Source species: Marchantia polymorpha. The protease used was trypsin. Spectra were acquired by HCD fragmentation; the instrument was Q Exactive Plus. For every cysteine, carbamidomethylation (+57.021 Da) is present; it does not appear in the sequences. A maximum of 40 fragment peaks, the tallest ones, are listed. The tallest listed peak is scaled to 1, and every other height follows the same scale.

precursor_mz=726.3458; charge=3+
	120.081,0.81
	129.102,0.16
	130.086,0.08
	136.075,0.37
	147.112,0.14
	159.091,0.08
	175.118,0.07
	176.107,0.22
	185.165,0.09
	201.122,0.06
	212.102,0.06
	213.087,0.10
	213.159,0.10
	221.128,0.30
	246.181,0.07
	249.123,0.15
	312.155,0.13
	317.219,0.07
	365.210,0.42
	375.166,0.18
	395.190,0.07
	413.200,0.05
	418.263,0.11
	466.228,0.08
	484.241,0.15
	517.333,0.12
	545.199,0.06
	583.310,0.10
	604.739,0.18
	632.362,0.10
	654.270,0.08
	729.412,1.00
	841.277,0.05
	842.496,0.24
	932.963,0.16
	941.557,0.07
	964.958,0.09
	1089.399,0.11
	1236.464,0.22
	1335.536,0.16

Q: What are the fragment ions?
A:
* 147.112 = y1+ +K
* 246.181 = y2+ +V
* 317.219 = y3+ +A
* 418.263 = y4+ +T
* 517.333 = y5+ +V
* 632.362 = y6+ +D
* 729.412 = y7+ +P
* 365.210 = y7++
* 842.496 = y8+ +L
* 941.557 = y9+ +V
* 964.958 = y16++
* 249.123 = b2+ +FT
* 1089.399 = b8+
* 545.199 = b8++
* 1236.464 = b9+ +F
* 1335.536 = b10+ +V
* 129.102 = y1-H2O+
* 130.086 = y1-NH3+
* 201.122 = y4-NH3++
* 932.963 = y16-CH4SO++
* 221.128 = a2+
* 185.165 = internal VL-CO
* 213.087 = internal PD
* 213.159 = internal VL
* 312.155 = internal PDV
* 413.200 = internal PDVT
* 484.241 = internal PDVTA
* 583.310 = internal PDVTAV
* 120.081 = immonium F
* 136.075 = immonium Y

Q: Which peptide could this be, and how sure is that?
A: FTYYM(ox)HDDFVLPDVTAVK
ID confidence: high

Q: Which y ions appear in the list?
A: y1, y2, y3, y4, y5, y6, y7, y8, y9 and y16.

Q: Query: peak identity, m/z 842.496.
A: At m/z 842.496: y8+, corresponding to the last 8 residues (LPDVTAVK), charge 1+.

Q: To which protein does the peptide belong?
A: Dirigent protein (AXG93_1275s1200, A0A176VL64), residues 66 to 83; it is shared, with other genes numbering 1.

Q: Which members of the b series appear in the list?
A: b2, b8, b9 and b10.